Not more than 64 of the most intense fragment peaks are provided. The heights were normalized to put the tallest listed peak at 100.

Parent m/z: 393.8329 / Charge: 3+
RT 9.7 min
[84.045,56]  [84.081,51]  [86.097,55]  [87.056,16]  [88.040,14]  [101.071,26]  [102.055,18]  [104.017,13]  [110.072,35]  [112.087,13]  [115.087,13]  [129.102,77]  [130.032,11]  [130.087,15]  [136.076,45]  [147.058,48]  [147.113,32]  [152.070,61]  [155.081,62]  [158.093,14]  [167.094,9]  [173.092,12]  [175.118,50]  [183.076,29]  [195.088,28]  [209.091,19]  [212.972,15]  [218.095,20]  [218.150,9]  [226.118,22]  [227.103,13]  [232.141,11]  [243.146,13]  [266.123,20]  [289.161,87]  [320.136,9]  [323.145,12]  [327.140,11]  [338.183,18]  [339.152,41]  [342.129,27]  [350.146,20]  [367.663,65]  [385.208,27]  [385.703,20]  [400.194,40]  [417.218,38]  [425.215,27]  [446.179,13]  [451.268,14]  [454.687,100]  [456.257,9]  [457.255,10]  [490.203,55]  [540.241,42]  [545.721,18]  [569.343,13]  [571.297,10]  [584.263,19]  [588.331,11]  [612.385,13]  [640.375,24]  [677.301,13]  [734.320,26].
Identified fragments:
mz,ion
175.118,y1 +R
338.183,y2 +Y
425.215,y3 +S
540.241,y4 +D
677.301,y5 +H
339.152,y5++
734.320,y6 +G
367.663,y6++
454.687,y7++ +C[Propionamide]
490.203,y8++ +A
327.140,y8+++
158.093,y1-NH3
183.076,b2-H2O
102.055,a1
173.092,a2
84.045,immonium E-H2O
88.040,immonium D
110.072,immonium H
112.087,immonium R-NH3
136.076,immonium Y
Candidate: EAAC[Propionamide]GHDSYR (0.99)
Modified residues: propionamide on C4 | Elemental formula: C47H70N16O18S | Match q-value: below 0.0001 | Protein: Adenylosuccinate lyase (ADSL, A3KN12) | Protein positions: 11-20 | Measured neutral mass: 1178.477 Da | Order taken from the database: E1-A2

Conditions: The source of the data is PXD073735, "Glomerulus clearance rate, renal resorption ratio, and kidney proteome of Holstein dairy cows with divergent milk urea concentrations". Sample from Bos taurus. Sample conditions: strain: German Holstein; material: kidney cortex and medulla; medium: total mixed ration, 15% crude protein. enzyme=trypsin. Instrument: Q Exactive HF.